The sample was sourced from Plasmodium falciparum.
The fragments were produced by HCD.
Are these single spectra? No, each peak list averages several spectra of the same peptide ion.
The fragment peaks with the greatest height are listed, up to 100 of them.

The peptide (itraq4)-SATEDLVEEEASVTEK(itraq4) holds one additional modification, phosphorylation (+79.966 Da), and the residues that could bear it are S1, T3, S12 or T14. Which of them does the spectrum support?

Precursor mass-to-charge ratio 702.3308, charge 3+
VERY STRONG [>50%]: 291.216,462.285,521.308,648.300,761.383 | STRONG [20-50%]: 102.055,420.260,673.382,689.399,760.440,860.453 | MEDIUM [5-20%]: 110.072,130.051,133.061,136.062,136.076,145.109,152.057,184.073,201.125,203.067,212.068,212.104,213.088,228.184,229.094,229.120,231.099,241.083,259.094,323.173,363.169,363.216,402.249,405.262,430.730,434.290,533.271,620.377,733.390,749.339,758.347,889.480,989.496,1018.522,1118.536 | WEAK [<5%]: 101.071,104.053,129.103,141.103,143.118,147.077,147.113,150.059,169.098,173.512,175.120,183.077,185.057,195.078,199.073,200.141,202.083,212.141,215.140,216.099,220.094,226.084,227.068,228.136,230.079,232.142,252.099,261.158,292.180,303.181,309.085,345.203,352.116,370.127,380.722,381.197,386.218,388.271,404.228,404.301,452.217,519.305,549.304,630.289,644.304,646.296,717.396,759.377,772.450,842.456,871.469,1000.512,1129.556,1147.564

y3++ at 261.158, y3 at 521.308 and y4 at 620.377 can be explained by S12 but not by T14. With the modification on S12 there is a fit to b5 at 648.300, b6 at 761.383 and b7 at 860.453; with it on T3 there is not. The fragment evidence, b5 at 648.300, b6 at 761.383 and b7 at 860.453, agrees with S12 but not with S1. The location is S12: (itraq4)-SATEDLVEEEAS(ph)VTEK(itraq4).

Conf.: very strong, 99%
Assignments: immonium E 102.055, cleaved tag 145.109, VT internal 201.125, TE-H2O internal 213.088, DL internal 229.120, TE internal 231.099, b1 232.142, EE-H2O internal 241.083, EE internal 259.094, y3++ 261.158, y1 291.216, b2 303.181, y5-H3PO4++ 345.203, y6-H3PO4++ 380.722, b3-H2O 386.218, y2-H2O 402.249, b3 404.228, y2 420.260, y3 521.308, b4 533.271, y4 620.377, b5-H2O 630.289, b5 648.300, y5-H3PO4 689.399, a6 733.390, y6-H3PO4 760.440, b6 761.383, b7 860.453, y7-H3PO4 889.480, b8 989.496, y8-H3PO4 1018.522, b9 1118.536, y9-H3PO4 1147.564